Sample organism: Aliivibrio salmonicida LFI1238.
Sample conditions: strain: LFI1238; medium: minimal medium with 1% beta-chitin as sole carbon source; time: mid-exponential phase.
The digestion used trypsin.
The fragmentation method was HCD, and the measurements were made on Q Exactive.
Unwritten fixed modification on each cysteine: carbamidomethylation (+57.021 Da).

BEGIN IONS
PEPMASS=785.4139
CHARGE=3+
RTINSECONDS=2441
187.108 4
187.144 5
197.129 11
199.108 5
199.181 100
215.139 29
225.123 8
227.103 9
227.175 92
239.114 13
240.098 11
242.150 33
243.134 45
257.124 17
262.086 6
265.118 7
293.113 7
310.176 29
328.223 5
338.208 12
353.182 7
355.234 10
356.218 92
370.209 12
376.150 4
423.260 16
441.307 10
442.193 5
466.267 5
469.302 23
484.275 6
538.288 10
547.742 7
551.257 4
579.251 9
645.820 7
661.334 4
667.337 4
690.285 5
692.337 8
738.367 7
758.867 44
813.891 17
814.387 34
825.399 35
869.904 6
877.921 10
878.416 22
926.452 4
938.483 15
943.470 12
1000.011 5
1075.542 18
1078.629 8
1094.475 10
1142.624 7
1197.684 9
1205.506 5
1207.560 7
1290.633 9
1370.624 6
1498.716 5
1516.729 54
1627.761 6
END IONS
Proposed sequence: ILEILQQPESQHISAEDLYK - firm
PTMs: none
Molecular formula: C105H168N26O35
Monoisotopic mass: 2353.2165 Da
Precursor error: +1.4 ppm
Precursor neutral mass: 2353.220 Da
Order taken from the database: L5-Q7, P8-E9, S10-Q11, A15-E16, Y19-K20
Fragment assignments: 199.11 internal PE-CO | 199.18 a2 | 215.14 internal LE-CO | 225.12 internal LE-H2O | 227.10 internal PE | 227.18 b2 | 242.15 internal LQ | 243.13 internal LE | 257.12 internal QQ | 310.18 y2 | 328.22 a3 | 338.21 b3-H2O | 355.23 internal ILQ | 356.22 b3 | 370.21 internal LQQ | 423.26 y3 | 441.31 a4 | 442.19 internal QPES | 469.30 b4 | 484.28 internal EILQ | 538.29 y4 | 579.25 internal PESQH | 645.82 y11(2+) | 692.34 internal PESQHI | 738.37 y6 | 758.87 y13(2+) | 813.89 y14-H2O(2+) | 814.39 y14-NH3(2+) | 825.40 y7 | 877.92 y15-H2O(2+) | 878.42 y15-NH3(2+) | 938.48 y8 | 943.47 y16(2+) | 1000.01 y17(2+) | 1075.54 y9 | 1290.63 y11 | 1498.72 y13-H2O | 1516.73 y13 | 1627.76 y14-NH3